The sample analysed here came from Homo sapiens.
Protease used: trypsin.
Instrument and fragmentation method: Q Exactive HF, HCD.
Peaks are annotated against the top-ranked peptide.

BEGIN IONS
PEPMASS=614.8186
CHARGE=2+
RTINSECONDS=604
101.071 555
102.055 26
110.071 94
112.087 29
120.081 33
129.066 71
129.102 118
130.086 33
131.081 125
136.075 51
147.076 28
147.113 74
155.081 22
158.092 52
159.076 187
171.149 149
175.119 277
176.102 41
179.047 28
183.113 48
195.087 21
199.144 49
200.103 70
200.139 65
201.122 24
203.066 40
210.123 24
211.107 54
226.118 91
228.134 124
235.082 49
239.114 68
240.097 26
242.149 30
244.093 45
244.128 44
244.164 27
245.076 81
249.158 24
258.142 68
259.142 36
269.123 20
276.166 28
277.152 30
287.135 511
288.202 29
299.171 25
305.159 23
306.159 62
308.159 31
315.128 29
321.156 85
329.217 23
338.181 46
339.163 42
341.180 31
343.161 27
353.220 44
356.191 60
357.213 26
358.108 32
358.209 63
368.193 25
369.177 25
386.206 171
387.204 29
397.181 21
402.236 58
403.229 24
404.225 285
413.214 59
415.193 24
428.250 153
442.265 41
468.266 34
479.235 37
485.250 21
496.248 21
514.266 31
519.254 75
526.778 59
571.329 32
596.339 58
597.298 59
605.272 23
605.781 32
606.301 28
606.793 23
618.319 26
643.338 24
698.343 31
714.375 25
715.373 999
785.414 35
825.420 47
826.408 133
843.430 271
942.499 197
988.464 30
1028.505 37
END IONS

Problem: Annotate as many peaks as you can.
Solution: 715.373 y7, 101.071 immonium Q, 287.135 b3, 404.225 y4, 175.119 y1, 843.430 y8, 942.499 y9, 159.076 b2, 386.206 b4, 826.408 y8-17, 131.081 a2, 228.134 internal-QV, 226.118 internal-QP, 519.254 y5, 129.066 internal-GA, 200.103 internal-AQ, 200.139 internal-QV-28, 358.209 a4, 356.191 internal-QVQ, 526.778 y10-18(2+), 413.214 y8-18(2+), 158.092 y1-17, 244.093 internal-DGA, 259.142 a3, 514.266 b5, 698.343 y7-17, 112.087 immonium R-17, 606.301 p-17(2+), 276.166 y2, 343.161 internal-VDGA, 618.319 y6, 299.171 internal-AQV, 369.177 b4-17, 368.193 b4-18, 496.248 b5-18, 269.123 b3-18

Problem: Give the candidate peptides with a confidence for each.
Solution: SAQVQPVDGATR
Confidence: confident, 99%

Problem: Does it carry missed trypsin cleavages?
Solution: There are none.